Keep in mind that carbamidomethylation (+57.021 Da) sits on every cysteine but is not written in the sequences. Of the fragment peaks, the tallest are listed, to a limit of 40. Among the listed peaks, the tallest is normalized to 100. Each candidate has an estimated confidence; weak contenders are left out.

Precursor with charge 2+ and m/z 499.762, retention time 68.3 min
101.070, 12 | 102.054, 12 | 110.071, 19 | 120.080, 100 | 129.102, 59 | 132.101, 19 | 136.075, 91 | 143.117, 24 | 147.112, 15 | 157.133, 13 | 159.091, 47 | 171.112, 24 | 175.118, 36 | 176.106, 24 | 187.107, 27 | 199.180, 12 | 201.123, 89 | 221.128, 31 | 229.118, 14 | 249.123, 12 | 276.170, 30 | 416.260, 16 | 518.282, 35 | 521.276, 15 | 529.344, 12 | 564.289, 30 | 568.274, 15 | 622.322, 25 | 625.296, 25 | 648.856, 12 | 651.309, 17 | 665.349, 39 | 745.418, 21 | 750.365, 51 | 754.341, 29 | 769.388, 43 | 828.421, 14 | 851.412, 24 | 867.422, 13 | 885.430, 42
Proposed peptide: LGYFKEEL (secure)
Mods: none; Intensity explained: 35%; Bonds covered: 5 of 7; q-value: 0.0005; Source protein: Rab-3A-interacting protein (RAB3IP, Q96QF0); Taxon: Homo sapiens; Observed mass: 997.509 Da
Explained peaks:
- imm E, 102.054
- imm F, 120.080
- y1, 132.101
- imm Y, 136.075
- a2, 143.117
- b2, 171.112
- y4, 518.282
- YFKE internal, 568.274
- y5, 665.349
- b7, 867.422
- y7, 885.430

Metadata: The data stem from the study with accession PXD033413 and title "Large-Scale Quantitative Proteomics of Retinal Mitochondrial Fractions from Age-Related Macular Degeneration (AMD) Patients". Sample: Homo sapiens. Proteins were subjected to digestion with trypsin. Instrument = Orbitrap Fusion Lumos.